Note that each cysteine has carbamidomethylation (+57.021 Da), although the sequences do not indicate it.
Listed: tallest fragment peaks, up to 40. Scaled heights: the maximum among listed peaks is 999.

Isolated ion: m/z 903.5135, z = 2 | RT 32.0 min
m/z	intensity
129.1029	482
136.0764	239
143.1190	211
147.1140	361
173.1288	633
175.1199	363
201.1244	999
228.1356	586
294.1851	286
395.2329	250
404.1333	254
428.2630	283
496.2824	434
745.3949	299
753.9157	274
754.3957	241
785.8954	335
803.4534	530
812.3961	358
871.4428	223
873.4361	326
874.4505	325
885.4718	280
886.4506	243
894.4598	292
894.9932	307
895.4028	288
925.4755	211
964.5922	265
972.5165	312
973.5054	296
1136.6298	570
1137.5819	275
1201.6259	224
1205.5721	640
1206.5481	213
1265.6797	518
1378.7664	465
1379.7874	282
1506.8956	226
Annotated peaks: y1 147.1140 | y2 294.1851 | y3 395.2329 | y4 496.2824 | y8 964.5922 | y10 1136.6298 | y11 1265.6797 | y12 1378.7664 | y13^2 753.9157 | y14^2 803.4534 | b2 201.1244 | y1-18 129.1029 | y13-17^2 745.3949 | a2 173.1288 | precursor-17^2 894.9932 | int VQ 228.1356
Shortlist:
1. TVVQLEGDNK[+14.0157]LVTTFK [0.85]
Molecular formula: C81H136N20O26 | Calculated monoisotopic mass: 1804.9935 Da | Precursor error: +10.5 ppm | Bond coverage: 10 of 15 | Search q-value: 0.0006

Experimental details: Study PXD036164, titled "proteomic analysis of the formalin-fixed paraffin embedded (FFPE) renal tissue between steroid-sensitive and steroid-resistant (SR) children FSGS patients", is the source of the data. Organism: Homo sapiens. Experimental condition: material: kidney biopsy, formalin-fixed paraffin-embedded; clinical group: focal segmental glomerulosclerosis (children). Proteolytic enzyme: trypsin. Peptides were fragmented with HCD and the spectra were recorded on Q Exactive HF.